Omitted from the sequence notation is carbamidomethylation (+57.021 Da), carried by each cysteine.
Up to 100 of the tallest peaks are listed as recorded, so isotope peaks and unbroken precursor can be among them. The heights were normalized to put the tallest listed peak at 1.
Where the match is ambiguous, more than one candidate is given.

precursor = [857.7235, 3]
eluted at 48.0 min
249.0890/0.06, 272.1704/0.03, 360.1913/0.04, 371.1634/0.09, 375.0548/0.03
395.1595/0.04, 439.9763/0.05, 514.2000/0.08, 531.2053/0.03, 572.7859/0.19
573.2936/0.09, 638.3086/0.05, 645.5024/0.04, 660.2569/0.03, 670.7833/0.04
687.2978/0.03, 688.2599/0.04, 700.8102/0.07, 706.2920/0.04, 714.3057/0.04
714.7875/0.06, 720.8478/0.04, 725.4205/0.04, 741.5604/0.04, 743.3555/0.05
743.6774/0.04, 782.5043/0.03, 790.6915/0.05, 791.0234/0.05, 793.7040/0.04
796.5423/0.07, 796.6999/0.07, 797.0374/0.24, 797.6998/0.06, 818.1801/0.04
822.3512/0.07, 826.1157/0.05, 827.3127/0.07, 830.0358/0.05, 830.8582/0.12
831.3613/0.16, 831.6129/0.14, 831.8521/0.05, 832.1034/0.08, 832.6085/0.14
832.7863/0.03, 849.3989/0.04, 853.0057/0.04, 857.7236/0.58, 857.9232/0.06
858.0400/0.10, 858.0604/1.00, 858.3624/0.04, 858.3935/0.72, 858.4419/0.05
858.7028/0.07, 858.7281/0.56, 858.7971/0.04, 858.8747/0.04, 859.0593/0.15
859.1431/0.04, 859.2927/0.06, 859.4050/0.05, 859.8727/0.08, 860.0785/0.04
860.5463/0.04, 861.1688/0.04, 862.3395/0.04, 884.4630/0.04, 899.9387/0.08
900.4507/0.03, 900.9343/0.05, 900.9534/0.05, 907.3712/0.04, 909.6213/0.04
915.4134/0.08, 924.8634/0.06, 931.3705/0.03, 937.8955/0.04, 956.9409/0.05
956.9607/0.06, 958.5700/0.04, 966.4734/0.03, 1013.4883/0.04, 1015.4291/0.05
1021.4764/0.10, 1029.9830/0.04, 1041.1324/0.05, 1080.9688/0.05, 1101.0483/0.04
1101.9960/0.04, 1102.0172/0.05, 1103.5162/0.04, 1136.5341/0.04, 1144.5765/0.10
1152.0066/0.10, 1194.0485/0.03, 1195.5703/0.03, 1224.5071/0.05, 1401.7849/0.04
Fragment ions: y2 +PR 272.1704, y7 884.4630, y9 +PY 1144.5765, y9^2+ 572.7859, y15^2+ 899.9387, y16^2+ +N 956.9607, y19^2+ +WCQ 1194.0485, b3 +SPW 371.1634, b4 +C 531.2053, b12^2+ 714.3057, b8-18 1015.4291, parent^3+ 857.7236, parent^3+ 13C 858.0604, parent^3+ 13C2 858.3935, parent^3+ 13C3 858.7281
Matches:
- SPWCQNPYVSAHPYCPLIEPR [good, 90%]
Modified residues: only the fixed ones; Chemical formula: C116H167N31O32S2; Calculated monoisotopic mass: 2570.1835 Da; Bond coverage: 8 of 20; Observed mass: 2570.149 Da; Residues whose order the peaks leave open: S1-P2, P7-H12, P13-Y14, C15-E19, P20-R21

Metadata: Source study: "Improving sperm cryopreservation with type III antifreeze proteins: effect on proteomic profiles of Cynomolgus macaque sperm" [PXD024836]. Experimental condition: organism: Macaca fascicularis; material: sperm. Protease for the digest: trypsin. Data acquired on timsTOF Pro.